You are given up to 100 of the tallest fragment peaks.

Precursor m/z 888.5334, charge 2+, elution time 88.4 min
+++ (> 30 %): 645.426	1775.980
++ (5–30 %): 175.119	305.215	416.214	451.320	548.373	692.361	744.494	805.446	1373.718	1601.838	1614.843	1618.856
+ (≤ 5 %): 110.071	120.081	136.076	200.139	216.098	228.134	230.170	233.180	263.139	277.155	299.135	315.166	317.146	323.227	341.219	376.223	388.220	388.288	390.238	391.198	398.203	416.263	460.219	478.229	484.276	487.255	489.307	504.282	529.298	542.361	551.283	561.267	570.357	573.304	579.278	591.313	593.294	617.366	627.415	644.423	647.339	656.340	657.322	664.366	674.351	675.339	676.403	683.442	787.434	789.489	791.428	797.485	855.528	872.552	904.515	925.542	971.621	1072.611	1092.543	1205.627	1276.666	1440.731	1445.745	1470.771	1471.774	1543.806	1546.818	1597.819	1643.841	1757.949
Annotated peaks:
136.076: Imm-Y
200.139: int(QV-CO)
216.098: int(SQ)
228.134: int(QV)
263.139: int(VY)
277.155: int(YL)
299.135: b3-H2O
305.215: whole tag
315.166: int(SQV)
317.146: b3
341.219: int(IVQ)
376.223: int(VYL)
388.220: a4
390.238: int(YLI)
391.198: int(QVY)
398.203: b4-H2O
416.214: b4
451.320: y1
478.229: int(SQVY)
489.307: int(VYLI)
504.282: int(QVYL)
548.373: y2
551.283: a5
561.267: b5-H2O
579.278: b5
627.415: y3-H2O
645.426: y3
664.366: a6
674.351: b6-H2O
675.339: b6-NH3
692.361: b6
744.494: y4
787.434: b7-H2O
805.446: b7
855.528: y5-NH3
872.552: y5
904.515: b8
971.621: y6
Peptide: TSQVYLIVQVPPK[+304.2071] (prob. 99%)
Modified residues: a TMTpro tag on K13; Calculated mass: 1775.0518 Da; Precursor mass error: +0.3 ppm; Backbone bonds with an ion: 10 of 12; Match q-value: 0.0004; Taxon: Rattus norvegicus; Neutral mass: 1775.052 Da; Residues whose order the peaks leave open: T1-Q3

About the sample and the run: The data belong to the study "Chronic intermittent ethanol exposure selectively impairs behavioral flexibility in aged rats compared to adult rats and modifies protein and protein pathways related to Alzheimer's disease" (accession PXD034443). Material from Rattus norvegicus was analysed. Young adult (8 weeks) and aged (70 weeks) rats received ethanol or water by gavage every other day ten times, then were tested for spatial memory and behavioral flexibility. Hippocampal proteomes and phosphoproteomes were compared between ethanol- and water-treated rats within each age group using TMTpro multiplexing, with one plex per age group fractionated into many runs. Digest: trypsin. The instrument was Q Exactive HF.